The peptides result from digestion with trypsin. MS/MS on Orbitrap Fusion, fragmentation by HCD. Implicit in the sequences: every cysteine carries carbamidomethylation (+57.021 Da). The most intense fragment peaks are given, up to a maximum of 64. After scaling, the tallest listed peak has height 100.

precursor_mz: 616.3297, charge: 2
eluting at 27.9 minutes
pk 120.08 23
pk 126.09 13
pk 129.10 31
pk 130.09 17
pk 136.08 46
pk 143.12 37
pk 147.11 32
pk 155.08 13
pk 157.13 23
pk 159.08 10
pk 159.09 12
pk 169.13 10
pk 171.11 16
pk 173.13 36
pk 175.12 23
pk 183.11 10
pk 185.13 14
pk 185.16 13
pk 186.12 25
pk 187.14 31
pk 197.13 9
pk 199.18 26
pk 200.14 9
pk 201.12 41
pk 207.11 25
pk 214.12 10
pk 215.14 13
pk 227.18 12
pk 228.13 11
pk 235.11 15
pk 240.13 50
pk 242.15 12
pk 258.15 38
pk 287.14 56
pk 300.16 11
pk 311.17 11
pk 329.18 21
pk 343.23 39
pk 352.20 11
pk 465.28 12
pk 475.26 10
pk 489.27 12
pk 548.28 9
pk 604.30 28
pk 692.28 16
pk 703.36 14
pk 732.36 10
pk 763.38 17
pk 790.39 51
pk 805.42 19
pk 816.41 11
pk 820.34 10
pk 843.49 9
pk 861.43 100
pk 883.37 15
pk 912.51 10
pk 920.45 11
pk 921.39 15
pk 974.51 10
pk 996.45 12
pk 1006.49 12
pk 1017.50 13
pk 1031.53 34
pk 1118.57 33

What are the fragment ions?
y1 at 147.11; y4 at 489.27; y6 at 703.36; y7 at 790.39; y8 at 861.43; y9 at 974.51; y10 at 1031.53; y11 at 1118.57; b2 at 201.12; b3 at 258.15; y1-H2O at 129.10; y1-NH3 at 130.09; b2-H2O at 183.11; b3-H2O at 240.13; a2 at 173.13; internal GIA at 242.15; internal SGIA at 329.18

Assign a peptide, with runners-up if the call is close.
ISGIASVDDQVK - 99%

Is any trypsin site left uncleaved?
Missed sites: 0.